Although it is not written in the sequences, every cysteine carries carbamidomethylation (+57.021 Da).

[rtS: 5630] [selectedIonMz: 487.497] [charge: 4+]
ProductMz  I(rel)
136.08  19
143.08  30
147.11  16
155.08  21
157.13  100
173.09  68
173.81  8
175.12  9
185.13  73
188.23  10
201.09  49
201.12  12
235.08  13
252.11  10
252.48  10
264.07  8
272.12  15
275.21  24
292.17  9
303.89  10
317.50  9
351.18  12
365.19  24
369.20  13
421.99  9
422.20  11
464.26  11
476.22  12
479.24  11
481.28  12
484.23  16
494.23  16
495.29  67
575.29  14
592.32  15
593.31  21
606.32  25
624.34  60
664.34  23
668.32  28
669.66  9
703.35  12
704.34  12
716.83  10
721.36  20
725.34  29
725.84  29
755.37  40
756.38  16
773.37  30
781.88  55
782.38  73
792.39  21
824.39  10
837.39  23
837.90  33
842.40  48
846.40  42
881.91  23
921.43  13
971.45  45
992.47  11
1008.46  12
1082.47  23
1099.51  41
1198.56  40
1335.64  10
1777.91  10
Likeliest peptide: LAAELNHVQESMEGYKK (prob. 99%)
Modifications: none
Calculated mass: 1945.9568 Da
Backbone bonds with an ion: 14 of 16
From protein: Keratin, type II cuticular 87 (Krt87, Q6IMF0)
Precursor neutral mass: 1945.959 Da
Residues whose order the peaks leave open: L1-A2, G14-Y15
Identified fragments: y1 = 147.11 | y2 = 275.21 | y4 = 495.29 | y5 = 624.34 | y6 = 755.37 | y7 = 842.40 | y8 = 971.45 | y9 = 1099.51 | y10 = 1198.56 | y11 = 1335.64 | y11^2 = 668.32 | y12^2 = 725.34 | y13^2 = 781.88 | y14^2 = 846.40 | y15^2 = 881.91 | b2 = 185.13 | y5-H2O = 606.32 | y7-H2O = 824.39 | y9-NH3 = 1082.47 | y12-NH3^2 = 716.83 | y13-NH3^2 = 773.37 | y14-H2O^2 = 837.39 | y14-NH3^2 = 837.90 | a2 = 157.13 | AA internal = 143.08 | AE-CO internal = 173.09 | AE internal = 201.09 | NH internal = 252.11 | AAE internal = 272.12 | YK internal = 292.17 | NHV internal = 351.18 | LNH internal = 365.19 | LNHV internal = 464.26 | NHVQ internal = 479.24 | ELNH internal = 494.23 | Y immonium = 136.08 | y12^2 13C = 725.84 | y13^2 13C = 782.38

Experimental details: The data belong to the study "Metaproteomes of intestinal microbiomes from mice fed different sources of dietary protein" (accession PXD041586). Conditions of this sample: strain: C57BL/6J; material: feces; treatment: 20% casein protein diet. Proteolytic enzyme: trypsin. Spectra were recorded on Q Exactive HF using HCD fragmentation.